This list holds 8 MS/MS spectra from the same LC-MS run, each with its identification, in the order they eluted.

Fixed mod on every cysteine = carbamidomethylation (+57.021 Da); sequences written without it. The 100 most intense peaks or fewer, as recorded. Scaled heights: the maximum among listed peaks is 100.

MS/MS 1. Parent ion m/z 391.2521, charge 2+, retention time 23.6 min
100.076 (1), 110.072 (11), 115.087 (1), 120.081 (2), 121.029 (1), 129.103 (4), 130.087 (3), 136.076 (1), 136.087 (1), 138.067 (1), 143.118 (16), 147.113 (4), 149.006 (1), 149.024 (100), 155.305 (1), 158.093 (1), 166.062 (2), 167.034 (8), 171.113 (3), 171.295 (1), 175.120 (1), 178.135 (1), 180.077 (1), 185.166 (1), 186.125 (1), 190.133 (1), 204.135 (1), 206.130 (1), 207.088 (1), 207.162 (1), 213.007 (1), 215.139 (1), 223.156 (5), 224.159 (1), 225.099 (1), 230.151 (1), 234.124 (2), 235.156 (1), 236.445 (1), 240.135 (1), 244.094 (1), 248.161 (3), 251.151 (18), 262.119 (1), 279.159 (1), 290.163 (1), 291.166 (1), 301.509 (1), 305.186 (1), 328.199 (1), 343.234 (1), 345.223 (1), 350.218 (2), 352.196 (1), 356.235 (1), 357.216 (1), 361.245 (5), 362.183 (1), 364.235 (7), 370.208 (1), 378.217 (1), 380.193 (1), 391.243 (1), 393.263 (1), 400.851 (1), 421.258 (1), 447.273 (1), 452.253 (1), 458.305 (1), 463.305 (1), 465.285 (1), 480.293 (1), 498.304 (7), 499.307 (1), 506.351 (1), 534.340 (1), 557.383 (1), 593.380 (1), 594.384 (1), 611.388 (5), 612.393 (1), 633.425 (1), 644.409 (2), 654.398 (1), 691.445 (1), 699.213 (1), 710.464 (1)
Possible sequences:
1. AVLHLTK 99%
Elemental formula: C36H64N10O9
Precursor error: +4.9 ppm
Explained intensity: 33%
Protein match: Thioredoxin (trxA, A0A0B7GX02)
Observed mass: 780.490 Da
Peaks accounted for: 110.072: immonium H | 129.103: y1-H2O | 130.087: y1-NH3 | 143.118: a2 | 147.113: y1 | 171.113: b2 | 230.151: y2-H2O | 248.161: y2 | 343.234: y3-H2O | 350.218: int. VLH | 352.196: int. HLT | 361.245: y3 | 364.235: int. LHL | 393.263: a4 | 421.258: b4 | 463.305: int. VLHL | 465.285: int. LHLT | 480.293: y4-H2O | 498.304: y4 | 499.307: y4 M+1 | 534.340: b5 | 593.380: y5-H2O | 594.384: y5-H2O M+1 | 611.388: y5 | 612.393: y5 M+1 | 710.464: y6

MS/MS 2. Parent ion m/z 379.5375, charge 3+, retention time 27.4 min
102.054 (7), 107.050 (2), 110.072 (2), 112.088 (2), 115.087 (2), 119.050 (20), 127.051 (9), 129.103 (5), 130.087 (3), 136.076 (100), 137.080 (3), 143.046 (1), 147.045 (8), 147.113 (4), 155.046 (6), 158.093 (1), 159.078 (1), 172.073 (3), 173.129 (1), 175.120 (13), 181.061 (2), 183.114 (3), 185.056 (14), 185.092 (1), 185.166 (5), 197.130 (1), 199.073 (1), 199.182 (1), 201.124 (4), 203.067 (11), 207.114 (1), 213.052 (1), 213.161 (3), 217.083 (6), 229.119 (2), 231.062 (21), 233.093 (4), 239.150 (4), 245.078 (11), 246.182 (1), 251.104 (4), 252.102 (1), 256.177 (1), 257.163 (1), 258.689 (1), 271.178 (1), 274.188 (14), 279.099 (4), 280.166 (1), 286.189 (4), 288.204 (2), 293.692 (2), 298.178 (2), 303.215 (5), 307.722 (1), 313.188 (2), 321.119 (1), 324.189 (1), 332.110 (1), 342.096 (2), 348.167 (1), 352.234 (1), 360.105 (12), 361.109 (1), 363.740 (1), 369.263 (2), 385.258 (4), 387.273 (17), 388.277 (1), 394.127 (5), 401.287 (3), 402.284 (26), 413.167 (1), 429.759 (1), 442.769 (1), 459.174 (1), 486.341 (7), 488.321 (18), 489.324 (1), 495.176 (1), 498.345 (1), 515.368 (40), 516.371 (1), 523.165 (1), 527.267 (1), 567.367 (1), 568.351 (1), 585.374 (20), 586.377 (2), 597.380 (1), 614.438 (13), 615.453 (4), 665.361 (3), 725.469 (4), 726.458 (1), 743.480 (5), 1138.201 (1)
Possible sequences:
1. YDDEVIVRK 99%
Elemental formula: C50H81N13O17
Precursor error: +2.9 ppm
Explained intensity: 61%
Protein match: Large ribosomal subunit protein uL6 (rplF, A0A0B7H039)
Observed mass: 1135.591 Da
Peaks accounted for: 102.054: immonium E | 112.088: immonium R-NH3 | 129.103: y1-H2O | 130.087: y1-NH3 | 136.076: immonium Y | 137.080: immonium Y M+1 | 147.113: y1 | 185.166: int. VI-CO | 201.124: int. EV-CO | 203.067: int. DD-CO | 213.161: int. VI | 217.083: int. DE-CO | 229.119: int. EV | 231.062: int. DD | 245.078: int. DE | 251.104: a2 | 256.177: int. VR | 279.099: b2 | 286.189: y2-NH3 | 303.215: y2 | 307.722: y5++ | 342.096: int. DDE-H2O | 360.105: int. DDE | 361.109: int. DDE M+1 | 369.263: int. IVR | 385.258: y3-NH3 | 394.127: b3 | 402.284: y3 | 429.759: y7++ | 459.174: int. DDEV | 495.176: a4 | 498.345: y4-NH3 | 515.368: y4 | 516.371: y4 M+1 | 523.165: b4 | 614.438: y5 | 725.469: y6-H2O | 726.458: y6-NH3 | 743.480: y6

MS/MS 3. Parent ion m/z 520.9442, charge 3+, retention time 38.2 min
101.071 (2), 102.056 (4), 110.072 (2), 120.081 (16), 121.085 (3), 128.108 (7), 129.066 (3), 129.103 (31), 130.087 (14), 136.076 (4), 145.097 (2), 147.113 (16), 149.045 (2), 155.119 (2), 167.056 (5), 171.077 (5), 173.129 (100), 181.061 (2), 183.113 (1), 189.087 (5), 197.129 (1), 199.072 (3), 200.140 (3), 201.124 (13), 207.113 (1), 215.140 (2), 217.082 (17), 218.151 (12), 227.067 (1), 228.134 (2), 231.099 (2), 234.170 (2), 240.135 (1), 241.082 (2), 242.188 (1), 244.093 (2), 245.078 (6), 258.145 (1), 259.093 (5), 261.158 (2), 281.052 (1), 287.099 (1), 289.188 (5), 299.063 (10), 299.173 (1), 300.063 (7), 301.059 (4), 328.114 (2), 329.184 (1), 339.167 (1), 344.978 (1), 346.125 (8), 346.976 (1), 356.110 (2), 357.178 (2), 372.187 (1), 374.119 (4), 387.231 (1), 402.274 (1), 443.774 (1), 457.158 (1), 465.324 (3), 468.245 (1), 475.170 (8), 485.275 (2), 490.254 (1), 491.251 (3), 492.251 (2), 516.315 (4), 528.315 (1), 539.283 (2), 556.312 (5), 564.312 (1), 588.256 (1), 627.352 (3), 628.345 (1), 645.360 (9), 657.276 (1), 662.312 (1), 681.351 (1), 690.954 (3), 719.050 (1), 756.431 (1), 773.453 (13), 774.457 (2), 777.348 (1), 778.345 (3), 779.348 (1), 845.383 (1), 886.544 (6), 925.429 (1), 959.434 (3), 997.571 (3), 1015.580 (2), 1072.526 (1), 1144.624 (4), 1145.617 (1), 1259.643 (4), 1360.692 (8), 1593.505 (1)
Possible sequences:
1. SLTDEEIKENLAAK 99%
Elemental formula: C66H113N17O26
Precursor error: +4.2 ppm
Explained intensity: 74%
Protein match: Glutamate--tRNA ligase (gltX, A0A0B7GWK5)
Observed mass: 1559.811 Da
Peaks accounted for: 102.056: immonium E | 129.103: y1-H2O | 130.087: y1-NH3 | 145.097: y3++ | 147.113: y1 | 173.129: a2 | 183.113: b2-H2O | 189.087: int. TD-CO | 197.129: int. LT-H2O | 199.072: int. TD-H2O | 200.140: y2-H2O | 201.124: b2 | 215.140: int. LT | 217.082: int. TD | 218.151: y2 | 227.067: int. DE-H2O | 228.134: int. NL | 231.099: int. EE-CO | 240.135: int. KE-H2O | 241.082: int. EE-H2O | 242.188: int. IK | 244.093: int. EN | 245.078: int. DE | 258.145: int. KE | 259.093: int. EE | 289.188: y3 | 299.173: int. NLA | 328.114: int. TDE-H2O | 339.167: int. ENL-H2O | 346.125: int. TDE | 356.110: int. DEE-H2O | 357.178: int. ENL | 372.187: int. KEN | 374.119: int. DEE | 387.231: y7++ | 402.274: y4 | 443.774: y8++ | 475.170: int. TDEE | 485.275: int. IKEN | 516.315: y5 | 627.352: y6-H2O | 645.360: y6 | 657.276: b6-H2O | 756.431: y7-NH3 | 773.453: y7 | 774.457: y7 M+1 | 886.544: y8 | 997.571: y9-H2O | 1015.580: y9 | 1144.624: y10 | 1259.643: y11 | 1360.692: y12

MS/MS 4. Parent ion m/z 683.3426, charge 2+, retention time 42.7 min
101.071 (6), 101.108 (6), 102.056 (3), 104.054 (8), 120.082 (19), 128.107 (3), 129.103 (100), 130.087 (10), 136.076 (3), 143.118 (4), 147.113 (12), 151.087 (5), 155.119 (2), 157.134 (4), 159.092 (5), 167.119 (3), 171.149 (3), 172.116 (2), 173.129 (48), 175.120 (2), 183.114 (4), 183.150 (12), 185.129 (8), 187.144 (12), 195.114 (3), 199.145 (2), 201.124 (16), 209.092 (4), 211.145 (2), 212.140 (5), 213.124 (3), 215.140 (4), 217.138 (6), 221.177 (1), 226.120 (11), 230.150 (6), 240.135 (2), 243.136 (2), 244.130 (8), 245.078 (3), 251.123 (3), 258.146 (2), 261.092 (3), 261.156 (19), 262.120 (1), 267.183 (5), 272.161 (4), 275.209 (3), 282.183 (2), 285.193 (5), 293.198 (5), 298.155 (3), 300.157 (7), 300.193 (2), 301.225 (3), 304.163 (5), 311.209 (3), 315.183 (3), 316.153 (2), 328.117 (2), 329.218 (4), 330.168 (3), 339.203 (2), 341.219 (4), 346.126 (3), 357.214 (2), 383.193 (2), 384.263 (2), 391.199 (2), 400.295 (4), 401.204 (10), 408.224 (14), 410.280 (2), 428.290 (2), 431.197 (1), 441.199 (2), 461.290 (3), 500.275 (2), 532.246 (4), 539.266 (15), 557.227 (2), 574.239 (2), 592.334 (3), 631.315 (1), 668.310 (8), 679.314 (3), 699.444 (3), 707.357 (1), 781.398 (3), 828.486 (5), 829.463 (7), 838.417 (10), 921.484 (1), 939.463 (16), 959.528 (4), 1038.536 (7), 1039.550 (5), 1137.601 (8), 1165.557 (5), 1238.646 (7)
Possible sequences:
1. TVDETIDMWKK 99%
Elemental formula: C60H96N14O20S
Precursor error: +4.4 ppm
Explained intensity: 37%
Protein match: Sugar ABC transporter substrate-binding protein (FUT82_05780, A0AAE6M7A2)
Observed mass: 1364.671 Da
Peaks accounted for: 101.108: immonium K | 102.056: immonium E | 104.054: immonium M | 129.103: y1-H2O | 130.087: y1-NH3 | 147.113: y1 | 159.092: immonium W | 173.129: a2 | 183.114: b2-H2O | 201.124: b2 | 275.209: y2 | 316.153: b3 | 461.290: y3 | 592.334: y4 | 707.357: y5 | 921.484: y7 | 1165.557: y9
Probable co-eluting peptide: KTVVTGIEMFNK [z=2] - 230.150: b2 | 261.156: y2 | 329.218: b3 | 408.224: y3 | 428.290: b4 | 539.266: y4 | 668.310: y5 | 699.444: b7 | 781.398: y6 | 828.486: b8 | 838.417: y7 | 939.463: y8 | 959.528: b9 | 1038.536: y9 | 1137.601: y10 | 1238.646: y11

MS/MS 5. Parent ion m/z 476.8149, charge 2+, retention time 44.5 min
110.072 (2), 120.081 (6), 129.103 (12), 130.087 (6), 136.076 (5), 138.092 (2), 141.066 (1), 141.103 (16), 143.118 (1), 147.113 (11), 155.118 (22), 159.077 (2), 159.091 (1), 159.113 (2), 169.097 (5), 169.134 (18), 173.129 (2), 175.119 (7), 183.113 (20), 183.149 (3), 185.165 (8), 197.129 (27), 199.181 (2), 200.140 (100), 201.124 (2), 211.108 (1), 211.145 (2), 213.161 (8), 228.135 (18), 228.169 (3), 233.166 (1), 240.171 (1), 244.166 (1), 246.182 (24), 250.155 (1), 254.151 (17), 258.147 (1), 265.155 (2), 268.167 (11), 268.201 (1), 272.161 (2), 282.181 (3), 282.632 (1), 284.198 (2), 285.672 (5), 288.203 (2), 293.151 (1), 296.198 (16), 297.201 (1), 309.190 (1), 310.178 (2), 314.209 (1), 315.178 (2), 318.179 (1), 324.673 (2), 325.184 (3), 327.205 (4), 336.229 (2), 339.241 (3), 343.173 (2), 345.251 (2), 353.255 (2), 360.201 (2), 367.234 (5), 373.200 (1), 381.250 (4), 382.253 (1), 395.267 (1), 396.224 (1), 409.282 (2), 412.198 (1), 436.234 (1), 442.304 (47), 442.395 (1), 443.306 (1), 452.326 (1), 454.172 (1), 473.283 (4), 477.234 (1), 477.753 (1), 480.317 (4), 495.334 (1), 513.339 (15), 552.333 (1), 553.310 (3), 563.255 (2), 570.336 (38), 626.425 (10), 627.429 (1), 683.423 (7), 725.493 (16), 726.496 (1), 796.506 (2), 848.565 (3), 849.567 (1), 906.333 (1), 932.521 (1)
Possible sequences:
1. NIVLAPVVK 99%
Elemental formula: C45H81N11O11
Precursor error: +3.7 ppm
Explained intensity: 64%
Observed mass: 951.615 Da
Peaks accounted for: 129.103: y1-H2O | 130.087: y1-NH3 | 141.103: int. AP-CO | 147.113: y1 | 169.097: int. AP | 169.134: int. PV-CO | 185.165: int. IV-CO | 197.129: int. PV | 200.140: a2 | 211.108: b2-NH3 | 213.161: int. IV | 228.135: b2 | 246.182: y2 | 268.167: int. APV | 282.181: int. LAP | 284.198: int. VLA | 296.198: int. PVV | 297.201: int. PVV M+1 | 309.190: b3-H2O | 310.178: b3-NH3 | 327.205: b3 | 345.251: y3 | 367.234: int. APVV | 381.250: int. VLAP | 382.253: int. VLAP M+1 | 442.304: y4 | 443.306: y4 M+1 | 513.339: y5 | 626.425: y6 | 627.429: y6 M+1 | 725.493: y7 | 726.496: y7 M+1
Probable co-eluting peptide: ASLLPLNAR [z=2] - 159.077: b2 | 175.119: y1 | 272.161: b3 | 360.201: y3 | 473.283: y4 | 570.336: y5 | 683.423: y6 | 796.506: y7

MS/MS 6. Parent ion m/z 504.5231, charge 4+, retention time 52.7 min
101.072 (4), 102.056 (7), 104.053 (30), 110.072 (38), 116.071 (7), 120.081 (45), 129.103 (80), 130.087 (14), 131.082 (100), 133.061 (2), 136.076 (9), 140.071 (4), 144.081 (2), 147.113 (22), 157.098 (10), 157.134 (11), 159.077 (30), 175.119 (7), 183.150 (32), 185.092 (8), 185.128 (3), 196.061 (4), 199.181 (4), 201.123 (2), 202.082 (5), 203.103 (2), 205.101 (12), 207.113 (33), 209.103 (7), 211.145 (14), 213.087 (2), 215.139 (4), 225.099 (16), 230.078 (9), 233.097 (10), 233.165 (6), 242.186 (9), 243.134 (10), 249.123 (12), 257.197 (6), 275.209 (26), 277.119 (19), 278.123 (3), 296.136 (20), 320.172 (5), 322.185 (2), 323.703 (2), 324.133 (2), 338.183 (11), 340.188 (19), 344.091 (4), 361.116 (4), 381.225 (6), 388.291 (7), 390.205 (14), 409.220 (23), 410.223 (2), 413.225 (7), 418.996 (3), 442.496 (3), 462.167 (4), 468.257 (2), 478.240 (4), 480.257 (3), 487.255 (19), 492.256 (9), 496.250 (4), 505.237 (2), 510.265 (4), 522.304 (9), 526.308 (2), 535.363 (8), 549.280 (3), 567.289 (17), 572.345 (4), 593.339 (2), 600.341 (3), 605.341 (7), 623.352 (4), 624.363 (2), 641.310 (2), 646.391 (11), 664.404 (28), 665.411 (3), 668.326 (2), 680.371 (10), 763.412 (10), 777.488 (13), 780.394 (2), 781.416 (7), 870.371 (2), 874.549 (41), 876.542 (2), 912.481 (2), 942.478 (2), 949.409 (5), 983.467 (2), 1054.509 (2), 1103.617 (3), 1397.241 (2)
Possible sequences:
1. SAISHAITMNDPIEFIKK 98%
Elemental formula: C90H147N23O27S
Precursor error: +3.7 ppm
Explained intensity: 83%
Protein match: 5'-nucleotidase SurE (surE, A0A0B7GWE1)
Observed mass: 2014.063 Da
Peaks accounted for: 102.056: immonium E | 104.053: immonium M | 110.072: immonium H | 120.081: immonium F | 129.103: y1-H2O | 130.087: y1-NH3 | 131.082: a2 | 147.113: y1 | 157.134: int. AI-CO | 159.077: b2 | 183.150: int. PI-CO | 185.092: int. DP-CO | 185.128: int. AI | 201.123: int. IS | 202.082: int. ND-CO | 205.101: int. TM-CO | 209.103: int. HA | 211.145: int. PI | 213.087: int. DP | 215.139: int. IT | 225.099: int. SH | 230.078: int. ND | 233.097: int. TM | 242.186: int. IK | 243.134: int. IE | 249.123: int. EF-CO | 257.197: y2-H2O | 275.209: y2 | 277.119: int. EF | 278.123: int. EF M+1 | 296.136: int. SHA | 320.172: int. ISH-H2O | 322.185: int. HAI | 323.703: y5-H2O++ | 338.183: int. ISH | 340.188: int. PIE | 361.116: int. MND | 388.291: y3 | 390.205: int. IEF | 409.220: int. AISH | 410.223: int. AISH M+1 | 462.167: int. TMND | 468.257: a5 | 478.240: b5-H2O | 487.255: int. PIEF | 496.250: b5 | 535.363: y4 | 549.280: b6-H2O | 567.289: b6 | 600.341: int. PIEFI | 646.391: y5-H2O | 664.404: y5 | 665.411: y5 M+1 | 680.371: b7 | 763.412: b8-H2O | 777.488: y6 | 781.416: b8 | 874.549: y7 | 912.481: b9 | 1103.617: y9

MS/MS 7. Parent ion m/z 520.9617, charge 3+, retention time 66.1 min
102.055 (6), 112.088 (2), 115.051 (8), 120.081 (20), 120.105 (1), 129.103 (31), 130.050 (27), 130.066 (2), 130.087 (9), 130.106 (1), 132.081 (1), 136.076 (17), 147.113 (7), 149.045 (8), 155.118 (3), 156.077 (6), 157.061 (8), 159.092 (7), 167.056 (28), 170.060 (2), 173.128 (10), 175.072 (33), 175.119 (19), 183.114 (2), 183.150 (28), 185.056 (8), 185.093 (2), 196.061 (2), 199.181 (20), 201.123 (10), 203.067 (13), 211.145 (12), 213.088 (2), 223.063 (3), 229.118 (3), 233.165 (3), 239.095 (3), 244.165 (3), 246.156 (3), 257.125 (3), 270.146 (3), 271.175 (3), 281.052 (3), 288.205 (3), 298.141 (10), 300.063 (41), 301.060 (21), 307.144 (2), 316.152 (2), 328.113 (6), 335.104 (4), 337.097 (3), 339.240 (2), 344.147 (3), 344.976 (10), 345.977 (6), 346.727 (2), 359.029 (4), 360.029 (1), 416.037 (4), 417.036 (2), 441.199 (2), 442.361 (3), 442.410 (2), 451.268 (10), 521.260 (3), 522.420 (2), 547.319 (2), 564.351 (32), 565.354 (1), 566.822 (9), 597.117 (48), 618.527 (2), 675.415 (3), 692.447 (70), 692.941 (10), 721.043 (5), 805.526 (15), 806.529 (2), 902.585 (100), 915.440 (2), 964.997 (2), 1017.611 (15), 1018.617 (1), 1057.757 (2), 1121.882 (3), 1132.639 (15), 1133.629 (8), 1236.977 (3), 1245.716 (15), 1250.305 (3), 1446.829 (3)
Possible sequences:
1. DSLIDDPIKLYLR 99%
Elemental formula: C71H117N17O22
Precursor error: +4.7 ppm
Explained intensity: 53%
Protein match: RNA polymerase sigma factor RpoD (rpoD, A0A0B7GRD2)
Observed mass: 1559.863 Da
Peaks accounted for: 112.088: immonium R-NH3 | 136.076: immonium Y | 173.128: int. SL-CO | 175.072: a2 | 175.119: y1 | 183.114: int. SL-H2O | 183.150: int. PI-CO | 185.056: b2-H2O | 185.093: int. DP-CO | 201.123: int. SL | 203.067: b2 | 211.145: int. PI | 213.088: int. DP | 229.118: int. ID | 271.175: y2-NH3 | 288.205: y2 | 298.141: b3-H2O | 316.152: b3 | 328.113: int. DDP | 339.240: int. PIK | 344.147: int. IDD | 346.727: y5++ | 441.199: int. IDDP | 451.268: y3 | 564.351: y4 | 565.354: y4 M+1 | 566.822: y9++ | 675.415: y5-NH3 | 692.447: y5 | 805.526: y6 | 806.529: y6 M+1 | 902.585: y7 | 1017.611: y8 | 1018.617: y8 M+1 | 1132.639: y9 | 1245.716: y10

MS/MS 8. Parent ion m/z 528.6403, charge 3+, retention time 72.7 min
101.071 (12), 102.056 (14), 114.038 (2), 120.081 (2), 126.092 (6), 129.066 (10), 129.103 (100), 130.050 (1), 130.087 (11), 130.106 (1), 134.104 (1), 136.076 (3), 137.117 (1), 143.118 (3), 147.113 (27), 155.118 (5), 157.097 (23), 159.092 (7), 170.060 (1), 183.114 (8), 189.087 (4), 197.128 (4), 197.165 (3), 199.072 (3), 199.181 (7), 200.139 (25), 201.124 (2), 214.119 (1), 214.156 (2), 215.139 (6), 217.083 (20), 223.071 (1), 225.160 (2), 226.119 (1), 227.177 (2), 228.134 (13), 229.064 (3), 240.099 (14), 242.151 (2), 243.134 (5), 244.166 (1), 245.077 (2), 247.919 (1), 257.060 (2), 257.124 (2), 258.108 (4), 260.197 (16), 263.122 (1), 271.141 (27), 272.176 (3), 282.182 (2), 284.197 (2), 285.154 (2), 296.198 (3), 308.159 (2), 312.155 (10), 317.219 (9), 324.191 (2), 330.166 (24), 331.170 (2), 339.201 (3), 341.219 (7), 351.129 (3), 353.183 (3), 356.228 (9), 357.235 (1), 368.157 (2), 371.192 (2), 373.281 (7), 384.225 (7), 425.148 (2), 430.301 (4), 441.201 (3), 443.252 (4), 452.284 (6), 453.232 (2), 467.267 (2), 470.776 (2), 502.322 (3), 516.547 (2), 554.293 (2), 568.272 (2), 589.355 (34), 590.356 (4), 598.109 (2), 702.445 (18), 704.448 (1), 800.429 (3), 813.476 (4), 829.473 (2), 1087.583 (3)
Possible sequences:
1. GVNLLEQQISEIIK 99%
Elemental formula: C70H122N18O23
Precursor error: +3.8 ppm
Explained intensity: 79%
Observed mass: 1582.899 Da
Peaks accounted for: 101.071: immonium Q | 102.056: immonium E | 129.103: a2 | 130.087: y1-NH3 | 130.106: a2 M+1 | 147.113: y1 | 157.097: b2 | 183.114: int. IS-H2O | 189.087: int. SE-CO | 199.072: int. SE-H2O | 199.181: int. LL-CO | 200.139: int. NL-CO | 201.124: int. IS | 214.119: int. VN | 214.156: int. QI-CO | 215.139: int. LE-CO | 217.083: int. SE | 227.177: int. LL | 228.134: int. NL | 240.099: int. EQ-H2O | 242.151: int. QI | 243.134: int. LE | 257.124: int. QQ | 258.108: int. EQ | 260.197: y2 | 271.141: b3 | 312.155: int. ISE-H2O | 330.166: int. ISE | 331.170: int. ISE M+1 | 341.219: int. NLL | 353.183: int. LEQ-H2O | 356.228: a4 | 357.235: a4 M+1 | 371.192: int. LEQ | 373.281: y3 | 384.225: b4 | 443.252: int. ISEI | 470.776: y8-H2O++ | 502.322: y4 | 589.355: y5 | 590.356: y5 M+1 | 702.445: y6 | 813.476: y7-NH3

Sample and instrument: Sample details: material: cell pellet. Protein cleavage by trypsin. Run on Q Exactive.